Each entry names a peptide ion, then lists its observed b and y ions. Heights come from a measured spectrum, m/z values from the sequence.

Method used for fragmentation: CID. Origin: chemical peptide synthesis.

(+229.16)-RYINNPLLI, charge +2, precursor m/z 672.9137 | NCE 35
245.186; 2 = y2
386.271; 2 = b1
388.734; 3 = b4(2+)
445.756; 10 = b5(2+)
455.323; 4 = y4
494.282; 37 = b6(2+)
549.335; 1 = b2
550.824; 100 = b7(2+)
607.366; 91 = b8(2+)
662.419; 2 = b3
776.462; 5 = b4
890.505; 17 = b5
1100.641; 11 = b7
1213.725; 1 = b8

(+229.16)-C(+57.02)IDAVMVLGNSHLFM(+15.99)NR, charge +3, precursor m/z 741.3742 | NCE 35
289.162; 5 = y2
390.201; 2 = b1
417.208; 10 = y6(2+)
436.197; 10 = y3
460.724; 24 = y7(2+)
503.285; 5 = b2
517.745; 5 = y8(2+)
546.256; 19 = y9(2+)
583.266; 36 = y4
602.798; 19 = y10(2+)
618.312; 29 = b3
689.349; 38 = b4
696.350; 52 = y5
717.853; 12 = y12(2+)
763.886; 29 = b12(2+)
788.417; 100 = b5
802.905; 7 = y14(2+)
820.429; 43 = b13(2+)
833.409; 26 = y6
860.419; 2 = y15(2+)
893.963; 10 = b14(2+)
916.961; 5 = y16(2+)
919.458; 81 = b6
920.441; 55 = y7
967.480; 10 = b15(2+)
1018.526; 50 = b7
1024.502; 17 = b16(2+)
1034.484; 31 = y8
1091.505; 48 = y9
1131.610; 19 = b8
1188.632; 12 = b9
1204.589; 17 = y10
1302.675; 5 = b10
1303.658; 7 = y11
1389.707; 5 = b11

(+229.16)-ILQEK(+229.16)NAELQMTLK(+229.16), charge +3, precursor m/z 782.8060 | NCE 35
343.254; 14 = b1
376.276; 26 = y1
456.338; 6 = b2
481.799; 2 = y6(2+)
489.360; 17 = y2
535.852; 7 = b5(2+)
546.320; 2 = y7(2+)
584.397; 7 = b3
590.407; 27 = y3
592.874; 17 = b6(2+)
628.392; 24 = b7(2+)
638.860; 2 = y9(2+)
692.914; 100 = b8(2+)
713.440; 15 = b4
721.448; 35 = y4
749.456; 51 = b9(2+)
813.485; 80 = b10(2+)
817.489; 22 = y10(2+)
849.507; 21 = y5
879.005; 30 = b11(2+)
882.010; 10 = y11(2+)
929.529; 24 = b12(2+)
946.040; 11 = y12(2+)
962.591; 31 = y6
986.071; 9 = b13(2+)
1002.582; 50 = y13(2+)
1070.697; 3 = b5
1091.633; 13 = y7
1162.670; 6 = y8
1184.740; 2 = b6
1255.777; 2 = b7
1276.713; 3 = y9
1384.820; 2 = b8
1497.904; 2 = b9

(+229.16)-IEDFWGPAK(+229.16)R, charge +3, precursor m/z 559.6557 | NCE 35
175.119; 2 = y1
343.254; 2 = b1
350.737; 2 = y4(2+)
379.248; 3 = y5(2+)
472.297; 8 = b2
532.377; 2 = y2
545.822; 100 = y7(2+)
587.324; 44 = b3
603.414; 5 = y3
667.856; 6 = y9(2+)
700.467; 1 = y4
734.392; 8 = b4
751.924; 10 = b9(2+)
757.488; 3 = y5
920.472; 3 = b5
977.493; 3 = b6